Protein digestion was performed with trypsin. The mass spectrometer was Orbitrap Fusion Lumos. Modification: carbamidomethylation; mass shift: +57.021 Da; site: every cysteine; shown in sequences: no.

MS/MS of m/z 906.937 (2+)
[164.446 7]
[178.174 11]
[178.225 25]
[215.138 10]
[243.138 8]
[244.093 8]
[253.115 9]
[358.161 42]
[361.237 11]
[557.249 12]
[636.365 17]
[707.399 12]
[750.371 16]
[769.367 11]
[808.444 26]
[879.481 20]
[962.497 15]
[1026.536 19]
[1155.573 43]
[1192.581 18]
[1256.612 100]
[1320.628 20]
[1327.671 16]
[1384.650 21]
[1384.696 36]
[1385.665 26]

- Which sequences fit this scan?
  - LEDAGATEM(+15.99)ATAFQTLK | 0.99

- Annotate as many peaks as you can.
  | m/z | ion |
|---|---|
| 215.14 | a2 |
| 243.14 | b2 |
| 244.09 | int. DAG |
| 358.16 | b3 |
| 361.24 | y3 |
| 557.25 | b6 |
| 636.37 | y5 |
| 707.40 | y6 |
| 808.44 | y7 |
| 879.48 | y8 |
| 1026.54 | y9 |
| 1155.57 | y10 |
| 1256.61 | y11 |
| 1327.67 | y12 |
| 1384.70 | y13 |

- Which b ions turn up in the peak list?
  b2, b3 and b6.

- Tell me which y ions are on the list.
  y3, y5, y6, y7, y8, y9, y10, y11, y12 and y13.

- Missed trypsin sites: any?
  None present.

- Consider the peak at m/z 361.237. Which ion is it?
  m/z 361.237 is assigned as y3, that is, the last 3 residues (TLK), charge 1+.